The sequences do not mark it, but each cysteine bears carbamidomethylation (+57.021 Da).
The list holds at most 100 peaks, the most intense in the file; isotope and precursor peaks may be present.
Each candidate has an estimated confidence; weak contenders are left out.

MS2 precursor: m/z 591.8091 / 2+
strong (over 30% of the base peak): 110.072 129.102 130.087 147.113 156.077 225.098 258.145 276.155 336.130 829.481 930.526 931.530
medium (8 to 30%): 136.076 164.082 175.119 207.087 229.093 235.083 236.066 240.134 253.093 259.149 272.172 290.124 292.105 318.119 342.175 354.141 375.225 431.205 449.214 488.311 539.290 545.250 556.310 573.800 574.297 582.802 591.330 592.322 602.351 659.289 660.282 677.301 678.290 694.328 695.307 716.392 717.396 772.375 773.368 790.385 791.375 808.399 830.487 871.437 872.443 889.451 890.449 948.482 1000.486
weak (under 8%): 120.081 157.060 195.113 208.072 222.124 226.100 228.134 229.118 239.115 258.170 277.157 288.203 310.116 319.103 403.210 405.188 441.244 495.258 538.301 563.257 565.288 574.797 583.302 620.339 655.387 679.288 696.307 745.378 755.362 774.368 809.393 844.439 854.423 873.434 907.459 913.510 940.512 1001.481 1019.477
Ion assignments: 147.113 is y1 | 276.155 is y2 | 375.225 is y3 | 488.311 is y4 | 602.351 is y5 | 716.392 is y6 | 829.481 is y7 | 930.526 is y8 | 253.093 is b2 | 354.141 is b3 | 695.307 is b6 | 808.399 is b7 | 907.459 is b8 | 129.102 is y1-H2O | 130.087 is y1-NH3 | 258.145 is y2-H2O | 913.510 is y8-NH3 | 235.083 is b2-H2O | 236.066 is b2-NH3 | 336.130 is b3-H2O | 449.214 is b4-H2O | 563.257 is b5-H2O | 677.301 is b6-H2O | 678.290 is b6-NH3 | 790.385 is b7-H2O | 791.375 is b7-NH3 | 889.451 is b8-H2O | 1019.477 is b9-NH3 | 225.098 is a2 | 582.802 is precursor-H2O++ | 228.134 is int. LN | 229.093 is int. NN | 229.118 is int. VE | 239.115 is int. HT | 342.175 is int. LNN | 441.244 is int. NNLV | 110.072 is immonium H | 226.100 is a2 iso1 | 259.149 is y2-H2O iso1 | 277.157 is y2 iso1 | 583.302 is precursor-H2O++ iso1 | 679.288 is b6-NH3 iso1 | 696.307 is b6 iso1 | 717.396 is y6 iso1 | 830.487 is y7 iso1 | 890.449 is b8-H2O iso1 | 931.530 is y8 iso1
Putative peptide: N(+0.98)HTLNNLVEK (confident, 99%)
Chemical formula: C50H83N15O18
Calculated monoisotopic mass: 1181.6041 Da
Mass error: -0.3 ppm
Bond coverage: 8 of 9
Stretches of unproven order: N1-H2

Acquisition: This sample is of Homo sapiens origin. The data were collected using HCD fragmentation.